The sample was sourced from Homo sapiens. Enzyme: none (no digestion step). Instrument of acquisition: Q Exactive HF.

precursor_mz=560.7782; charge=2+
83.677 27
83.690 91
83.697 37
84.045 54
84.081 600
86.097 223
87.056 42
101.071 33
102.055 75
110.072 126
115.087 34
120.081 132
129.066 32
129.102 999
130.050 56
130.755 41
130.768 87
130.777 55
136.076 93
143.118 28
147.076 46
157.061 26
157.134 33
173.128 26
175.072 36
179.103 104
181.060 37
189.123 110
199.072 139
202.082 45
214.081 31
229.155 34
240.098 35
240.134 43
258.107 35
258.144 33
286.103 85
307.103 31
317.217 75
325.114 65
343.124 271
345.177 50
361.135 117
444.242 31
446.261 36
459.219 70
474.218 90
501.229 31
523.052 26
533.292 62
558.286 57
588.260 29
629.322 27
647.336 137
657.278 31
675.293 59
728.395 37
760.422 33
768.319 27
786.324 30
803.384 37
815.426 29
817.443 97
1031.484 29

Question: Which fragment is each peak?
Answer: imm. E-H2O 84.045, imm. K-NH3 84.081, imm. L/I 86.097, imm. N 87.056, a1 102.055, b1 130.050, y2 189.123, b2-H2O 199.072, y5-H2O++ 258.144, b3-H2O 286.103, y3 317.217, b4-H2O 343.124, int(SEK) 345.177, b4 361.135, int(SEKV) 444.242, y4 446.261, int(NSEK) 459.219, b5 474.218, y5 533.292, b6 588.260, y6-H2O 629.322, y6 647.336, b7-H2O 657.278, b7 675.293, y7 760.422, b8-H2O 786.324, y8 817.443

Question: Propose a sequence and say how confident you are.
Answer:
- (ac)-SSSGLNSEKVA (0.99)

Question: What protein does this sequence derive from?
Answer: Bleomycin hydrolase (BLMH, Q13867), residues 2 to 12.

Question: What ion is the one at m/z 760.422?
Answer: The peak at m/z 760.422 comes from y7, that is, the last 7 residues (LNSEKVA), charge 1+.